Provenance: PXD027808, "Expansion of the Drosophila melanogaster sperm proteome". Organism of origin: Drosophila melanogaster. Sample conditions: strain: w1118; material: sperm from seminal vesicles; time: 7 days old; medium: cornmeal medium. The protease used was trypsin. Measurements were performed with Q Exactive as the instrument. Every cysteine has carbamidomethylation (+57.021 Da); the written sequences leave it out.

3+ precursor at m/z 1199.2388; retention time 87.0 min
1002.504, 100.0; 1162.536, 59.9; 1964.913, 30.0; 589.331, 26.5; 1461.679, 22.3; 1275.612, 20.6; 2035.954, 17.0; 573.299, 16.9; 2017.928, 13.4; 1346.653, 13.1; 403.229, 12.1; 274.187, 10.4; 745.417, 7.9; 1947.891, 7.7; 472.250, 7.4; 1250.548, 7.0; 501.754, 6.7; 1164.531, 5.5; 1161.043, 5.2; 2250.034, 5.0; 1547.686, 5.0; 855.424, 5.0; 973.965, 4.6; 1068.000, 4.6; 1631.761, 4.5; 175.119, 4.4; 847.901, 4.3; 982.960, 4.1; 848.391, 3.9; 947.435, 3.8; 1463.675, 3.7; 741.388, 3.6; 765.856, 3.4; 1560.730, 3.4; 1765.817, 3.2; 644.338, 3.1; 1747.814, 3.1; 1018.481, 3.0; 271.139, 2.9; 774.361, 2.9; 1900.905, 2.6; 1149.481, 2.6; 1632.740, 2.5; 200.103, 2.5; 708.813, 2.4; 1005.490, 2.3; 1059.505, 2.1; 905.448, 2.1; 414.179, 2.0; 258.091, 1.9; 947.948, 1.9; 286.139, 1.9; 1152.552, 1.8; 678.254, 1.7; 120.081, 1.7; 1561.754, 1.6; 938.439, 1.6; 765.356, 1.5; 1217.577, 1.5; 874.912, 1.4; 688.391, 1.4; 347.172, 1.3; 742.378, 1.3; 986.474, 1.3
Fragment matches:
- y1, 175.119
- y2, 274.187
- y3, 403.229
- y5, 589.331
- y6, 688.391
- y7, 745.417
- y8, 905.448
- y9, 1002.504
- y9^2, 501.754
- y10, 1162.536
- y11, 1275.612
- y12, 1346.653
- y13, 1461.679
- y14, 1560.730
- y15, 1631.761
- y27^2, 1463.675
- b4, 472.250
- b5, 573.299
- b7, 741.388
- b8, 855.424
- b11, 1250.548
- b14^2, 774.361
- b15^2, 847.901
- b16, 1765.817
- b17^2, 947.435
- b18, 1964.913
- b18^2, 982.960
- b19, 2035.954
- b19^2, 1018.481
- b20^2, 1068.000
- b21, 2250.034
- b22^2, 1161.043
- b23^2, 1217.577
- b29^2, 1547.686
- b13-H2O^2, 708.813
- b14-H2O^2, 765.356
- b14-NH3^2, 765.856
- b16-H2O, 1747.814
- b16-NH3^2, 874.912
- b17-H2O^2, 938.439
- b18-CH4SO, 1900.905
- b18-NH3, 1947.891
- b18-H2O^2, 973.965
- b19-H2O, 2017.928
- b20-NH3^2, 1059.505
- int(AQ), 200.103
- int(CP), 258.091
- int(AQA), 271.139
- int(TPS), 286.139
- int(FAQ), 347.172
- int(PCGV), 414.179
- int(PSIFAQ), 644.338
- int(PANM[+15.9949]M[+15.9949]T), 678.254
- immonium F, 120.081
Ranking:
- RLSDTPANM[+15.9949]M[+15.9949]TPSIFAQAAVDALCPCGVSVEVR [99%]
Modifications: oxidation on M9 and oxidation on M10; Molecular formula: C150H247N43O51S4; Calculated mass: 3594.6939 Da; Precursor error: +0.2 ppm; Protein: Cytosol aminopeptidase (loopin-1, Q7K2S9); Position in protein: 209-241; Protein's organism: Drosophila melanogaster; Residues whose order the peaks leave open: R1-D4, M9-T11, P12-I14